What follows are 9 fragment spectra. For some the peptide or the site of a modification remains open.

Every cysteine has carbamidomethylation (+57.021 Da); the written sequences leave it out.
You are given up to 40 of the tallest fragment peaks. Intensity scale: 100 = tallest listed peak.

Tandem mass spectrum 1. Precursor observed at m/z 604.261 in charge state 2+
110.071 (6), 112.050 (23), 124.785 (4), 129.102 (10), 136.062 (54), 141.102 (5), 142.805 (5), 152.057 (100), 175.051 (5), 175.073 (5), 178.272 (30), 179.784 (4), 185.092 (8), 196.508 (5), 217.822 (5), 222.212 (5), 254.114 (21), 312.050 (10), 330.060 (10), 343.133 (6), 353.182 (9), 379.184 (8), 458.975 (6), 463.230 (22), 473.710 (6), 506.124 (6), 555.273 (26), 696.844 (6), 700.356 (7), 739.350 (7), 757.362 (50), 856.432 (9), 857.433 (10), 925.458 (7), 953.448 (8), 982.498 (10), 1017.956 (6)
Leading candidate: no reliable match

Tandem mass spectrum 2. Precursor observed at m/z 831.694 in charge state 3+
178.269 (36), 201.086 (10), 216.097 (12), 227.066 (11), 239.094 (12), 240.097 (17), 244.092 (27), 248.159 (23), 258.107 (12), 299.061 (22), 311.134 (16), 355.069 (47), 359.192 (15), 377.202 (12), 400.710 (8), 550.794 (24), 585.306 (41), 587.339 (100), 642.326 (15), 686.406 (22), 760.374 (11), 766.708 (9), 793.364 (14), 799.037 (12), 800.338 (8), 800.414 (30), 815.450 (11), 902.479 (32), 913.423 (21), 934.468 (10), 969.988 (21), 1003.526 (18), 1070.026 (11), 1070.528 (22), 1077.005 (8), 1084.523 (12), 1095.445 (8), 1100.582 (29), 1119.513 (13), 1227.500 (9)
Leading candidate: DQETKES(ph)ITNS(ph)PTSEVPIETK
Reliability: 60%
Other candidates: DQET(ph)KESITNS(ph)PTSEVPIETK - 30%
Peak annotations for the leading candidate: 248.159 = y2, 377.202 = y3, 587.339 = y5, 686.406 = y6, 815.450 = y7, 902.479 = y8, 1003.526 = y9, 1100.582 = y10, 550.794 = y10(2+), 244.092 = b2, 359.192 = y3-18, 585.306 = y11-98(2+), 642.326 = y12-98(2+), 227.066 = b2-17, 800.338 = b7-98, 913.423 = b8-98, 216.097 = a2, 799.037 = precursor-98(3+), 240.097 = internal QE-18, 258.107 = internal QE

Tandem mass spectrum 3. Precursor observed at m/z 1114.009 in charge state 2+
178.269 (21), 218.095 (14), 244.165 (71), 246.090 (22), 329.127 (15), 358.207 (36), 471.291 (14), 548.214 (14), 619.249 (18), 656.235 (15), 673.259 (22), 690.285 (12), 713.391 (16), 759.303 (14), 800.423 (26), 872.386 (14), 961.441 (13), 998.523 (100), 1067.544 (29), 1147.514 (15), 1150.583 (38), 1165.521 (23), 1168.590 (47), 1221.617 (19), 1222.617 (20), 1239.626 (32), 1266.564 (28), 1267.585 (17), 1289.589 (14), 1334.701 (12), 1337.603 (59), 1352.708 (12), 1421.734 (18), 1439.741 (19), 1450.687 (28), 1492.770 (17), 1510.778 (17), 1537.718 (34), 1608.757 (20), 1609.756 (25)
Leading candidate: NMTNSAASLATS(ph)PTSNQLNPK
Reliability: 98%
Mods: phosphorylation on S12
Intensity explained: 83%
Peak annotations: 244.165 = y2, 358.207 = y3, 471.291 = y4, 713.391 = y6, 800.423 = y7, 998.523 = y9, 1165.521 = y10, 1266.564 = y11, 1337.603 = y12, 1450.687 = y13, 1537.718 = y14, 1608.757 = y15, 246.090 = b2, 548.214 = b5, 619.249 = b6, 690.285 = b7, 961.441 = b10, 1067.544 = y10-98, 1147.514 = y10-18, 1168.590 = y11-98, 1239.626 = y12-98, 1352.708 = y13-98, 1439.741 = y14-98, 1510.778 = y15-98, 329.127 = b3-18, 673.259 = b7-17, 759.303 = b8-18, 872.386 = b9-18, 218.095 = a2, 1267.585 = y11 isotope, 1609.756 = y15 isotope

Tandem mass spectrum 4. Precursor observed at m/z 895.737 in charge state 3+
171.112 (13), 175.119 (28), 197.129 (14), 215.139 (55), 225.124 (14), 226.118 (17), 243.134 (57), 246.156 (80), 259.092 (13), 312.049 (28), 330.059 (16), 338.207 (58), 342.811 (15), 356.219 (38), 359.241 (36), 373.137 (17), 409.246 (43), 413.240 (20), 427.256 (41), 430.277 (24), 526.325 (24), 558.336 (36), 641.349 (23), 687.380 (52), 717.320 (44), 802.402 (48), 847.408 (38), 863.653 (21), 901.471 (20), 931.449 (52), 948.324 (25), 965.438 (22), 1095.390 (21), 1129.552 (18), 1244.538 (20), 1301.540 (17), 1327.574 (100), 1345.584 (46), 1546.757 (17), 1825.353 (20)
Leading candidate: EILAVDPYNNITS(ph)DEEDEQAIAR
Reliability: 95%
Mods: phosphorylation on S13
Intensity explained: 66%
Peak annotations: 175.119 = y1, 246.156 = y2, 359.241 = y3, 430.277 = y4, 558.336 = y5, 687.380 = y6, 802.402 = y7, 931.449 = y8, 243.134 = b2, 356.219 = b3, 427.256 = b4, 526.325 = b5, 641.349 = b6, 901.471 = b8, 1129.552 = b10, 1244.538 = y11-98, 1345.584 = y12-98, 225.124 = b2-18, 338.207 = b3-18, 409.246 = b4-18, 215.139 = a2, 171.112 = internal AV, 259.092 = internal EE, 373.137 = internal DEQ

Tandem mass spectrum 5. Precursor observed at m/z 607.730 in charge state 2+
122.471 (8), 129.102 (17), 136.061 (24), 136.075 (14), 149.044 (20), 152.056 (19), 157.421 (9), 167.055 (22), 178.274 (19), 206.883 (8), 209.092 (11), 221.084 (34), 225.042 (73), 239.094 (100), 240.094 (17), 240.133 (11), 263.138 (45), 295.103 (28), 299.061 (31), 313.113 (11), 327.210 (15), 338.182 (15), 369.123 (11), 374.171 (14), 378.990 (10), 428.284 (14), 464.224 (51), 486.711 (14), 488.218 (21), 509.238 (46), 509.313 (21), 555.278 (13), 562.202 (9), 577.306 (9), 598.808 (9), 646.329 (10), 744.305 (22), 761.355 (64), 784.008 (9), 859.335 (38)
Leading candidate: GSLDS(ph)IGS(ph)YR
Reliability: 99%
Mods: phosphorylation on S5 and phosphorylation on S8
Intensity explained: 21%
Peak annotations: 338.182 = y2, 562.202 = y4, 464.224 = y4-98, 577.306 = y5-98, 744.305 = y6-98, 859.335 = y7-98, 486.711 = y8-98(2+), 240.133 = b3-18, 555.278 = b6-98, 136.075 = Y immonium

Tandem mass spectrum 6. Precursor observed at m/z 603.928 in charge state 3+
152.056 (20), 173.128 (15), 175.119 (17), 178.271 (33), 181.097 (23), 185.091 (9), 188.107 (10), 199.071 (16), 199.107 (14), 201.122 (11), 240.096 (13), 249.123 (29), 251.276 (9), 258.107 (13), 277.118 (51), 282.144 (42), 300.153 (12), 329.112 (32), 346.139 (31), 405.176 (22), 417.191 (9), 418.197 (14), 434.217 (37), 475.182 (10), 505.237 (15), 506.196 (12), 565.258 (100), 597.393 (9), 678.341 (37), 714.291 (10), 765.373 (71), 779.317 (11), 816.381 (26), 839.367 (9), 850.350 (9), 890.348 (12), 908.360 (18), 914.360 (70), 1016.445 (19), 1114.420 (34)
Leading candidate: no confident match

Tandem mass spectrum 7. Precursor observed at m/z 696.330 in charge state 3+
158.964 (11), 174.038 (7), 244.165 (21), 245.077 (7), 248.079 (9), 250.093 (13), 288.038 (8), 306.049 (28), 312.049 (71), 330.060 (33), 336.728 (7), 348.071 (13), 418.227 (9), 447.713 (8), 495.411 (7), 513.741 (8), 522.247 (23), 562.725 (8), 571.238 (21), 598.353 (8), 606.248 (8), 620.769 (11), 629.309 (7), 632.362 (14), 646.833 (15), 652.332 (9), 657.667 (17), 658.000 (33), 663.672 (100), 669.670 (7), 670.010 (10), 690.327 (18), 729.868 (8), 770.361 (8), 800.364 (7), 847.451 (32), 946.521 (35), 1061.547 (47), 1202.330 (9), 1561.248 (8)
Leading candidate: unidentified

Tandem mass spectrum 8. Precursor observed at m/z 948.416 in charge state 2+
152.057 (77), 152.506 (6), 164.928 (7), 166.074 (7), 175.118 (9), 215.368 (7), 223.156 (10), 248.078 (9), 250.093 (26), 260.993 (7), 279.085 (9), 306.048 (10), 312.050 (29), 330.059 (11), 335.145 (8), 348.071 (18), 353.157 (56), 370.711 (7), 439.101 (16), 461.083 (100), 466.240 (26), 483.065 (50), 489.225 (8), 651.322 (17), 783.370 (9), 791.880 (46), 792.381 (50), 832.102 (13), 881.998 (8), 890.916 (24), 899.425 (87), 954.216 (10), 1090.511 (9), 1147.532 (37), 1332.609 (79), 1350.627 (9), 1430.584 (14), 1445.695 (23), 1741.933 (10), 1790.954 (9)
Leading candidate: unidentified

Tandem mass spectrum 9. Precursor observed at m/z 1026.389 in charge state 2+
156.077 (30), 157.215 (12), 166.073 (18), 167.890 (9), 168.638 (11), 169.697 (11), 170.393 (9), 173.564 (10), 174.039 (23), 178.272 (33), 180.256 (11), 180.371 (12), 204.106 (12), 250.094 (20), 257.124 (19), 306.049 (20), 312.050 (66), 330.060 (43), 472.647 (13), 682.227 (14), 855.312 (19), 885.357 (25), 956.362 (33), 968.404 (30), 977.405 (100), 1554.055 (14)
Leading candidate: no confident match

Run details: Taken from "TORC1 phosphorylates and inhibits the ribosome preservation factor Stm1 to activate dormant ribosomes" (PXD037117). The study's record names Saccharomyces cerevisiae and Homo sapiens. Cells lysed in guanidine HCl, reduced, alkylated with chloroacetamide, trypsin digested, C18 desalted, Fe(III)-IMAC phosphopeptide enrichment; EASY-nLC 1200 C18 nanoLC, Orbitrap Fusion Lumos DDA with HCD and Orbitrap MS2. Note that the instrument was Orbitrap Fusion Lumos.